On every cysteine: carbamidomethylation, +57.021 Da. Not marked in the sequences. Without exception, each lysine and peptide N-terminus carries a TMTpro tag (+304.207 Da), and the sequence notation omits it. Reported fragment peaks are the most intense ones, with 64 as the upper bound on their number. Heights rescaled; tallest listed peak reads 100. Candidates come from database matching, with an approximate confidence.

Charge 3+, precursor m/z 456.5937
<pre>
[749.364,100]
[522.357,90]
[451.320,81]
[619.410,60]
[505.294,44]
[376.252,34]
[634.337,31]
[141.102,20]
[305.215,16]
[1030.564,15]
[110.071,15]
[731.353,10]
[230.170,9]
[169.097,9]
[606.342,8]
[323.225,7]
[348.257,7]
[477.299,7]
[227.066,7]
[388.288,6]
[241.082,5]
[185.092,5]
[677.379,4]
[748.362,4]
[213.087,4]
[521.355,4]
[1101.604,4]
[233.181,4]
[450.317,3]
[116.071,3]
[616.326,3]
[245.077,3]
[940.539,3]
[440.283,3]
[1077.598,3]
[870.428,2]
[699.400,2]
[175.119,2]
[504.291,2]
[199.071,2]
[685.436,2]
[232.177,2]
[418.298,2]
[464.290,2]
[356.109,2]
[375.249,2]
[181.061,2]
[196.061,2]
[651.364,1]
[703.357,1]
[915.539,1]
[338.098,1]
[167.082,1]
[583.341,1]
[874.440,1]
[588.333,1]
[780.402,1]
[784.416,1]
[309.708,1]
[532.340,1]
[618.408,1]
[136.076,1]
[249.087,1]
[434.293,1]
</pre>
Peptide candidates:
  AEEDPAK, confident, 99%
Explained intensity: 80% | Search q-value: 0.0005 | Precursor neutral mass: 1366.759 Da
Peak annotations: 141.102 = internal-PA-CO, 169.097 = internal-PA, 185.092 = internal-DP-CO, 213.087 = internal-DP, 227.066 = internal-ED-H2O, 245.077 = internal-ED, 305.215 = intact tag, 348.257 = a(1), 376.252 = b(1), 434.293 = y(1)-NH3, 451.320 = y(1), 477.299 = a(2), 505.294 = b(2), 522.357 = y(2), 606.342 = a(3), 616.326 = b(3)-H2O, 619.410 = y(3), 634.337 = b(3), 731.353 = b(4)-H2O, 749.364 = b(4)

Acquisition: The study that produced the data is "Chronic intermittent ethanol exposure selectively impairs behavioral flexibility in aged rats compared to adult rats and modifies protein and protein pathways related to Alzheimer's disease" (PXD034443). The material is from Rattus norvegicus. enzyme=trypsin. The instrument in this experiment was Q Exactive HF.